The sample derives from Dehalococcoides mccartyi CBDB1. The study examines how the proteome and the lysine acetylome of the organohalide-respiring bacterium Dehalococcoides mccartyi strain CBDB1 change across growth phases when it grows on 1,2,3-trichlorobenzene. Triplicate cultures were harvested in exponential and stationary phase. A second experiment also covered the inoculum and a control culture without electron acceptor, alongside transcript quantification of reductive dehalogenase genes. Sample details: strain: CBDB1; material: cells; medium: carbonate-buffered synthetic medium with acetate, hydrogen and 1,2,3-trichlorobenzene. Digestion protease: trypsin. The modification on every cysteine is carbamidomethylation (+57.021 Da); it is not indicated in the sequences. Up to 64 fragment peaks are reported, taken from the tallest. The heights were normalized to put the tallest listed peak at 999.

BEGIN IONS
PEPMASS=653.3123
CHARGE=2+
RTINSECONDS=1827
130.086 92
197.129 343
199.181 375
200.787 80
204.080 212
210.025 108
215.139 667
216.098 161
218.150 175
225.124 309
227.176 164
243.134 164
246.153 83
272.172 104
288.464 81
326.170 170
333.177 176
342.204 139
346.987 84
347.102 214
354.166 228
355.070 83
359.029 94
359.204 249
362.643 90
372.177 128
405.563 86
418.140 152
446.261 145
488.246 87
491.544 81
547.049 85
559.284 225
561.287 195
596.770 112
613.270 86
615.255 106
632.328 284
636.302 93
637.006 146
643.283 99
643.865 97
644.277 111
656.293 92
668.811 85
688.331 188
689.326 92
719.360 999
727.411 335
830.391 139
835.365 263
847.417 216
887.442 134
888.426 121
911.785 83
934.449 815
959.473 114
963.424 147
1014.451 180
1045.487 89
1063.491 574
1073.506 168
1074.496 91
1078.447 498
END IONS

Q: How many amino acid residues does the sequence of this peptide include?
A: The peptide is 12 residues long.

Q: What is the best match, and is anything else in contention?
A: ELESQSADLDAK
Confidence in the match: very strong, 99%

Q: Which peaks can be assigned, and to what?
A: 130.086: y1-NH3, 215.139: a2, 216.098: int. SQ, 218.150: y2, 225.124: b2-H2O, 243.134: b2, 333.177: y3, 354.166: b3-H2O, 372.177: b3, 446.261: y4, 561.287: y5, 632.328: y6, 656.293: b6-H2O, 719.360: y7, 830.391: y8-NH3, 847.417: y8, 934.449: y9, 1045.487: y10-H2O, 1063.491: y10
Apparently also in the isolation window: ILDQM(+15.99)EAESPR, 2+, precursor 652.81. Ions: 227.176: b2, 272.172: y2, 342.204: b3, 359.204: y3, 488.246: y4, 559.284: y5, 688.331: y6, 835.365: y7, 963.424: y8, 1078.447: y9